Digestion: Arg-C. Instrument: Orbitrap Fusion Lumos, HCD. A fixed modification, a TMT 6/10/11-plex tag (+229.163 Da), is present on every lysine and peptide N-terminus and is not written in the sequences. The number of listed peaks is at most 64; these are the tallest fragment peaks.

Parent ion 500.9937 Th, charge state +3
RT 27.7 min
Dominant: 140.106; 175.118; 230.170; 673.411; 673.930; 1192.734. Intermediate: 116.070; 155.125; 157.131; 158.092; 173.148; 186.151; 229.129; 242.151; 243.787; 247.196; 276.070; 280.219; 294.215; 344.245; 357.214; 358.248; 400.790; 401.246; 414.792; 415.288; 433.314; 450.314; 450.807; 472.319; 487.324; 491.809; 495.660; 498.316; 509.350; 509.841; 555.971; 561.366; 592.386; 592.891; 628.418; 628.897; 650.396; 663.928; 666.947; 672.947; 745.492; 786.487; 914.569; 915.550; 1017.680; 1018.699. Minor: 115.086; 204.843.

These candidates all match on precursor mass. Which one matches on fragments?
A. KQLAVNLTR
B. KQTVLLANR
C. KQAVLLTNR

A
Matched b and y ions per candidate: 8 for A, 5 for B and 5 for C.

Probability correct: 85%
Next best: KQLSVAQLR, probability 10%
Assignments (first sequence): 158.092 (y1-NH3); 175.118 (y1); 230.170 (whole tag); 294.215 (b1++); 358.248 (b2++); 414.792 (b3++); 450.314 (b4++); 663.928 (b8++); 673.411 (y6); 786.487 (y7)